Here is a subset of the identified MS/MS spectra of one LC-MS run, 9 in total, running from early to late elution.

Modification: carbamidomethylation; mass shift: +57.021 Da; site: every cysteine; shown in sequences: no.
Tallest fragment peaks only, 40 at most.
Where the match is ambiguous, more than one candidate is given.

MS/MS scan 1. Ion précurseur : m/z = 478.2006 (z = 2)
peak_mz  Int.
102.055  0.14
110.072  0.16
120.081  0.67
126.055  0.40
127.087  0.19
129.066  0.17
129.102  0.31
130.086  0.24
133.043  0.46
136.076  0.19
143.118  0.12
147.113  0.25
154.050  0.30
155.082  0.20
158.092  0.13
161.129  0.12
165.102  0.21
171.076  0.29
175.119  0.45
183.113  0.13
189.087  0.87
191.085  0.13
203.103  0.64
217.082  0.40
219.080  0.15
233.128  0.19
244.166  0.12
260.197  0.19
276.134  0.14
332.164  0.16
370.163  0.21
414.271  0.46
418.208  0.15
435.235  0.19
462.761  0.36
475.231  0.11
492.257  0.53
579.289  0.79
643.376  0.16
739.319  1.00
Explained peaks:
* 102.06 = immonium E
* 127.09 = int GP-CO
* 133.04 = immonium C(cam)
* 136.08 = immonium Y
* 155.08 = int GP
* 158.09 = y1-NH3
* 175.12 = y1
* 189.09 = a2
* 217.08 = b2
* 370.16 = y6(2+)
* 418.21 = y3-NH3
* 435.24 = y3
* 475.23 = y4-NH3
* 492.26 = y4
* 579.29 = y5
* 739.32 = y6
Peptide: SECSGPYR (confidence 0.99)
PTMs: only the fixed ones; Error: +0.1 ppm

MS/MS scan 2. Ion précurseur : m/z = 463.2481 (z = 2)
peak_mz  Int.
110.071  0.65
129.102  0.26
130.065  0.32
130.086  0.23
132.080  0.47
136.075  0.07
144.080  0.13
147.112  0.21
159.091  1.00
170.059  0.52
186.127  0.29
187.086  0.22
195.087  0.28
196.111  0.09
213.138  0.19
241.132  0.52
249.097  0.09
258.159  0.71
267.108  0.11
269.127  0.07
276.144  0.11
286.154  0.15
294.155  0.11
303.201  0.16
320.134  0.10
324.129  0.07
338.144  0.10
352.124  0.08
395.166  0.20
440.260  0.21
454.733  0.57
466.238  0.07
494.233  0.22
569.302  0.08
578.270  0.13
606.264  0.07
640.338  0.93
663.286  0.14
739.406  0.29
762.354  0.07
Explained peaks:
* 110.07 = immonium H
* 129.10 = y1-H2O
* 130.09 = y1-NH3
* 147.11 = y1
* 159.09 = immonium W
* 195.09 = int HG
* 249.10 = int EH-H2O
* 258.16 = a2
* 267.11 = int EH
* 286.15 = b2
* 294.16 = int HGV
* 303.20 = y3
* 320.13 = int AEH-H2O
* 324.13 = int EHG
* 338.14 = int AEH
* 395.17 = int AEHG
* 440.26 = y4
* 454.73 = p-NH3(2+)
* 569.30 = y5
* 640.34 = y6
* 739.41 = y7
Peptide: WVAEHGVK (confidence 0.99)
PTMs: none; Error: -0.1 ppm

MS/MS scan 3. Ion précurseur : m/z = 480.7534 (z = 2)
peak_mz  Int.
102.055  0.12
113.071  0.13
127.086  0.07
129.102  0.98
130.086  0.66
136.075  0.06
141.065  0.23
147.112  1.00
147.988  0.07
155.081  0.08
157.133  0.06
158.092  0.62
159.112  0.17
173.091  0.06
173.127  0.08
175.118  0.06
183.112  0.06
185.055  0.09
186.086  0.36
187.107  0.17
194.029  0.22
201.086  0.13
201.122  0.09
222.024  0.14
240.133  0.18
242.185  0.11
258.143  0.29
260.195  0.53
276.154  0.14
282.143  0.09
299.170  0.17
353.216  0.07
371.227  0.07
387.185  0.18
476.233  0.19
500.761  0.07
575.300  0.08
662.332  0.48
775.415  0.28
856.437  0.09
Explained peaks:
* 102.06 = immonium E
* 129.10 = y1-H2O
* 130.09 = y1-NH3
* 147.11 = y1
* 158.09 = a2
* 159.11 = int SV-CO
* 173.09 = int AE-CO
* 173.13 = int IS-CO
* 183.11 = int IS-H2O
* 186.09 = b2
* 187.11 = int SV
* 201.09 = int AE
* 201.12 = int IS
* 258.14 = y2-H2O
* 276.15 = y2
* 282.14 = b3-NH3
* 299.17 = b3
* 371.23 = int AISV
* 387.19 = y3-H2O
* 476.23 = y4
* 575.30 = y5
* 662.33 = y6
* 775.42 = y7
Peptide: NAISVAEEK (confidence 0.99)
PTMs: none; Error: -0.1 ppm

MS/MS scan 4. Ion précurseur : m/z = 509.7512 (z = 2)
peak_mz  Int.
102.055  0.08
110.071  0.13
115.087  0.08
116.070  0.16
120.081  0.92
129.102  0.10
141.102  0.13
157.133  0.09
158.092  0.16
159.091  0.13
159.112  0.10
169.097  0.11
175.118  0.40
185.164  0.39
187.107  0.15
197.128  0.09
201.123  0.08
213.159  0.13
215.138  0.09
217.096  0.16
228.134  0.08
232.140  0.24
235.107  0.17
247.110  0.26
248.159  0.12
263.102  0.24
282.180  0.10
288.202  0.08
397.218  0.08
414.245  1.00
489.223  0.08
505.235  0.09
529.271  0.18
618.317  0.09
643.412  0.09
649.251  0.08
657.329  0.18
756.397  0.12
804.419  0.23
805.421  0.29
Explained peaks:
* 120.08 = immonium F
* 141.10 = int PA-CO
* 158.09 = y1-NH3
* 169.10 = int PA
* 175.12 = y1
* 228.13 = int VQ
* 235.11 = a2
* 263.10 = b2
* 397.22 = y4-NH3
* 414.25 = y4
* 529.27 = y5
* 657.33 = y6
* 756.40 = y7
Peptide: FDVQDPAAR (confidence 0.99)
PTMs: none; Error: -0.1 ppm

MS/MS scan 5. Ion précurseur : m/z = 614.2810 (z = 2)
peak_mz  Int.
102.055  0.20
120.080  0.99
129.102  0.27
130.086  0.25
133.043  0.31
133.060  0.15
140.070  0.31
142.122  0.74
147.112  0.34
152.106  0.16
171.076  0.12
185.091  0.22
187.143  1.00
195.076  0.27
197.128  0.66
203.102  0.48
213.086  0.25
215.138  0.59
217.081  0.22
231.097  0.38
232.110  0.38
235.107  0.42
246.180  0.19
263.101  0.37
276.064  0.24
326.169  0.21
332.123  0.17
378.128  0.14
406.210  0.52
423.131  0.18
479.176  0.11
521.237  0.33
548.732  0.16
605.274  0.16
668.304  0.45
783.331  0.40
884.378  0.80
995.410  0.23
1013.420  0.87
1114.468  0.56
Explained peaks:
* 102.06 = immonium E
* 120.08 = immonium F
* 129.10 = y1-H2O
* 130.09 = y1-NH3
* 133.04 = immonium C(cam)
* 147.11 = y1
* 187.14 = a2
* 197.13 = b2-H2O
* 203.10 = int TE-CO
* 213.09 = int TE-H2O
* 215.14 = b2
* 217.08 = int TD
* 231.10 = int TE
* 235.11 = int DF-CO
* 246.18 = y2
* 263.10 = int DF
* 276.06 = int DC
* 326.17 = b3-H2O
* 378.13 = int DFD
* 406.21 = y3
* 423.13 = int FDC
* 479.18 = int TDFD
* 521.24 = y4
* 548.73 = y9-H2O(2+)
* 605.27 = p-H2O(2+)
* 668.30 = y5
* 783.33 = y6
* 884.38 = y7
* 995.41 = y8-H2O
* 1013.42 = y8
* 1114.47 = y9
Peptide: ITETDFDCVK (confidence 0.99)
PTMs: only the fixed ones; Error: -1.2 ppm

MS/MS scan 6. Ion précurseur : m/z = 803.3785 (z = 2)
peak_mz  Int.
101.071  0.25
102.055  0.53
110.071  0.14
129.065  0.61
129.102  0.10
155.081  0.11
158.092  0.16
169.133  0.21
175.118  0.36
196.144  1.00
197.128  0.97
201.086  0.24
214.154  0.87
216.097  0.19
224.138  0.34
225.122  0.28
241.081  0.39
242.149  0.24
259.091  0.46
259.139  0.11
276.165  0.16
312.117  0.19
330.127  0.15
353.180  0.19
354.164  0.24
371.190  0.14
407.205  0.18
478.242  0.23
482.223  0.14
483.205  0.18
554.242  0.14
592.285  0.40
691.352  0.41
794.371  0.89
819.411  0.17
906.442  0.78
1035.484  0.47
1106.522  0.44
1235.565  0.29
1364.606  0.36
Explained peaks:
* 101.07 = a1
* 102.06 = immonium E
* 158.09 = y1-NH3
* 175.12 = y1
* 201.09 = int EA
* 214.15 = a2
* 216.10 = int SQ
* 224.14 = b2-H2O
* 225.12 = b2-NH3
* 241.08 = int EE-H2O
* 242.15 = b2
* 259.09 = int EE
* 259.14 = y2-NH3
* 276.17 = y2
* 312.12 = int EEA-H2O
* 330.13 = int EEA
* 353.18 = b3-H2O
* 354.16 = b3-NH3
* 371.19 = b3
* 407.21 = y3
* 478.24 = y4
* 482.22 = b4-H2O
* 483.21 = b4-NH3
* 554.24 = b5-NH3
* 592.29 = y5
* 691.35 = y6
* 794.37 = p-H2O(2+)
* 819.41 = y7
* 906.44 = y8
* 1035.48 = y9
* 1106.52 = y10
* 1235.57 = y11
* 1364.61 = y12
Peptide: QIEEAESQVNAMTR (confidence 0.99)
PTMs: none; Error: -2.5 ppm

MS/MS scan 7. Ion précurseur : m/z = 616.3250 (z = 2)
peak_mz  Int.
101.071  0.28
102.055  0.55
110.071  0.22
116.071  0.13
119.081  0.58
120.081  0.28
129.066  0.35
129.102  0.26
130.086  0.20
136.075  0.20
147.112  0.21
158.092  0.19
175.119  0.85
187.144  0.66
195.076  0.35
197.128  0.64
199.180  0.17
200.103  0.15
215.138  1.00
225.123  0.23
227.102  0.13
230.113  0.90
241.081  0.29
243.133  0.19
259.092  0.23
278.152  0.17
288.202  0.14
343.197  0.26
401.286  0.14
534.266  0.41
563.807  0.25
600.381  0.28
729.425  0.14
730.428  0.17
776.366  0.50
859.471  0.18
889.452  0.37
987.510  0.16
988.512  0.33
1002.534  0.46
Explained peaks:
* 101.07 = immonium Q
* 120.08 = immonium F
* 158.09 = y1-NH3
* 175.12 = y1
* 230.11 = b2
* 343.20 = b3
* 534.27 = y4
* 776.37 = y6
* 889.45 = y7
* 1002.53 = y8
Peptide: TQLINQPFDR (confidence 0.99)
PTMs: none; Error: -0.2 ppm

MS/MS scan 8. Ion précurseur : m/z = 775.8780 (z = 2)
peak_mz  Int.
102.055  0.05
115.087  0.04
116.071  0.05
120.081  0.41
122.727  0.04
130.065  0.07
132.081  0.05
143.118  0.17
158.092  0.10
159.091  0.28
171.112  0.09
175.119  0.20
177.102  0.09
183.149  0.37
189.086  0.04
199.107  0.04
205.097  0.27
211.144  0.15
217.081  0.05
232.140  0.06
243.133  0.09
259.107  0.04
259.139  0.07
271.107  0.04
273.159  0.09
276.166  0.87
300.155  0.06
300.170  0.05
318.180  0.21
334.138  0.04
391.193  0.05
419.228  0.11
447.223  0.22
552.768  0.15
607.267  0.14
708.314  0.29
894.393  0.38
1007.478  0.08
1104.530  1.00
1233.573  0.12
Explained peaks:
* 102.06 = immonium E
* 120.08 = immonium F
* 143.12 = int GI-CO
* 158.09 = y1-NH3
* 159.09 = immonium W
* 171.11 = int GI
* 175.12 = y1
* 177.10 = a2
* 183.15 = int PI-CO
* 189.09 = int TS
* 205.10 = b2
* 211.14 = int PI
* 217.08 = int SE
* 243.13 = int IE
* 259.14 = y2-NH3
* 276.17 = y2
* 300.16 = int GIE
* 300.17 = b3-H2O
* 318.18 = b3
* 391.19 = y3
* 419.23 = a4
* 447.22 = b4
* 552.77 = y9(2+)
* 607.27 = y5
* 708.31 = y6
* 894.39 = y7
* 1007.48 = y8
* 1104.53 = y9
* 1233.57 = y10
Peptide: FGIEPIWTSEDTR (confidence 0.99)
PTMs: none; Error: +0.1 ppm

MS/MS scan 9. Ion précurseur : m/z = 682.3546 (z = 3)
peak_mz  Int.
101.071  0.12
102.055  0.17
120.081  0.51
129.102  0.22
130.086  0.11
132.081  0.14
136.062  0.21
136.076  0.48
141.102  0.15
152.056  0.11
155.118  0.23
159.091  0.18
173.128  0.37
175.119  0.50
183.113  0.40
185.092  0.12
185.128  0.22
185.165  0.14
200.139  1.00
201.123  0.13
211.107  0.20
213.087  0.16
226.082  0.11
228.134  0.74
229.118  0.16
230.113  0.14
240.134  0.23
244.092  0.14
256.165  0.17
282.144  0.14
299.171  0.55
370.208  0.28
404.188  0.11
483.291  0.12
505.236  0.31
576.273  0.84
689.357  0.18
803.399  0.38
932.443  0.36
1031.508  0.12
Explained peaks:
* 102.06 = immonium E
* 173.13 = int TV-CO
* 175.12 = y1
* 183.11 = int TV-H2O
* 185.13 = int LA
* 200.14 = a2
* 201.12 = int TV
* 211.11 = b2-NH3
* 226.08 = int EN-H2O
* 228.13 = b2
* 229.12 = int VE
* 244.09 = int EN
* 256.17 = int LAA
* 282.14 = b3-NH3
* 299.17 = b3
* 370.21 = b4
* 404.19 = y3
* 483.29 = b5
* 505.24 = y4
* 576.27 = y5
* 689.36 = y6
* 803.40 = y7
* 932.44 = y8
* 1031.51 = y9
Peptide: NLAAIVETTTVENIATNDR (confidence 0.99)
PTMs: none; Error: -0.8 ppm

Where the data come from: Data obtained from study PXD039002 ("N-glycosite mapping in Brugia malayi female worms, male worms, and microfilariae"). Taxonomy: Brugia malayi. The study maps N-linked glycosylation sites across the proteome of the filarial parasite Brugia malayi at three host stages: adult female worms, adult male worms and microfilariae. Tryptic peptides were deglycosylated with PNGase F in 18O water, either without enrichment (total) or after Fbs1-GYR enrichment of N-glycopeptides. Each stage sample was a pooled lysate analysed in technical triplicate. Recorded for this sample: material: microfilariae; time: microfilariae; treatment: PNGase F deglycosylation in 18O water; extract: total tryptic peptides (no enrichment). The proteins had been digested by trypsin. Fragmentation was carried out by HCD, with Q Exactive as the instrument.